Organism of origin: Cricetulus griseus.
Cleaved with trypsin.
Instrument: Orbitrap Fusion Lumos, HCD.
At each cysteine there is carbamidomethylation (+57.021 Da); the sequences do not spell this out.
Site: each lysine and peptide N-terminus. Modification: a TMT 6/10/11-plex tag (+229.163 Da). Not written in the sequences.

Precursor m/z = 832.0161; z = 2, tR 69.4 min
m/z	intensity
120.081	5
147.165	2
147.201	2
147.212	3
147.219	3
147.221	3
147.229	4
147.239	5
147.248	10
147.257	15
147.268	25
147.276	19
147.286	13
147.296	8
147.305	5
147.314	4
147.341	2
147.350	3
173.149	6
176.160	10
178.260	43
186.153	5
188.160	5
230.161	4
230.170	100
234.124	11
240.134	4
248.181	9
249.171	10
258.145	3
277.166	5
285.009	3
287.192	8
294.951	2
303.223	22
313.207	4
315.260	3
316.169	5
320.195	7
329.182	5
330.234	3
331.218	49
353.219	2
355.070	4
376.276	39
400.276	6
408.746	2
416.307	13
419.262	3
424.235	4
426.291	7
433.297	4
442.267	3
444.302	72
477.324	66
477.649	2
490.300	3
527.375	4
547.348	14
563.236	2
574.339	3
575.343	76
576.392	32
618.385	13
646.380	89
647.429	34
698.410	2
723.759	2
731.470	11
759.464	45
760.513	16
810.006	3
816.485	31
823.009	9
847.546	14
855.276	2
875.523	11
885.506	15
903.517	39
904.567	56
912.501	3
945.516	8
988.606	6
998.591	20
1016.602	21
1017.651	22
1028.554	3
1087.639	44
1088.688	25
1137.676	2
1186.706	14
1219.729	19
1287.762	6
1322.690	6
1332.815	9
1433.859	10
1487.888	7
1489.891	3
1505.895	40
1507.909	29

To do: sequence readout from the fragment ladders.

For precursor m/z 832.0161 and charge 2+: neutral mass 1662.018 Da.

From the C-terminus, the y series, with water plus one proton (19.018) as its origin:
y1 376.276: +357.258 = K(+229.16)
y2 477.324: +101.048 = T
y3 576.392: +99.068 = V
y4 647.429: +71.037 = A
y5 760.513: +113.084 = L/I
y6 847.546: +87.033 = S
y7 904.567: +57.021 = G
y8 1017.651: +113.084 = L/I
y9 1088.688: +71.037 = A
y10 1219.729: +131.041 = M
y11 1332.815: +113.086 = L/I
Step from the last y ion to MH+: 330.21 = T with the terminal +229.16

Stepping through the b ions from the N-terminus, beginning from a proton (1.007):
b1 331.218: +330.211 = T with the terminal +229.16
b2 444.302: +113.084 = L/I
b3 575.343: +131.041 = M
b4 646.380: +71.037 = A
b5 759.464: +113.084 = L/I
b6 816.485: +57.021 = G
b7 903.517: +87.032 = S
b8 1016.602: +113.085 = L/I
b9 1087.639: +71.037 = A
b10 1186.706: +99.067 = V
b11 1287.762: +101.056 = T
Remainder from the last b ion to MH+ minus water: 357.25 = K(+229.16)

We match the spectrum to TLMALGSLAVTK, calculated mass 1662.016 Da. The ladders do not distinguish L from I.

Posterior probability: 0.99
Ions assigned:
* 230.170 = intact tag
* 240.134 = int(LGS-H2O)
* 258.145 = int(LGS)
* 303.223 = a1
* 316.169 = int(LMA)
* 329.182 = int(ALGS)
* 331.218 = b1
* 376.276 = y1
* 416.307 = a2
* 426.291 = b2-H2O
* 444.302 = b2
* 477.324 = y2
* 547.348 = a3
* 575.343 = b3
* 576.392 = y3
* 618.385 = a4
* 646.380 = b4
* 647.429 = y4
* 731.470 = a5
* 759.464 = b5
* 760.513 = y5
* 816.485 = b6
* 823.009 = p-H2O^2
* 847.546 = y6
* 875.523 = a7
* 885.506 = b7-H2O
* 903.517 = b7
* 904.567 = y7
* 988.606 = a8
* 998.591 = b8-H2O
* 1016.602 = b8
* 1017.651 = y8
* 1087.639 = b9
* 1088.688 = y9
* 1186.706 = b10
* 1219.729 = y10
* 1287.762 = b11
* 1332.815 = y11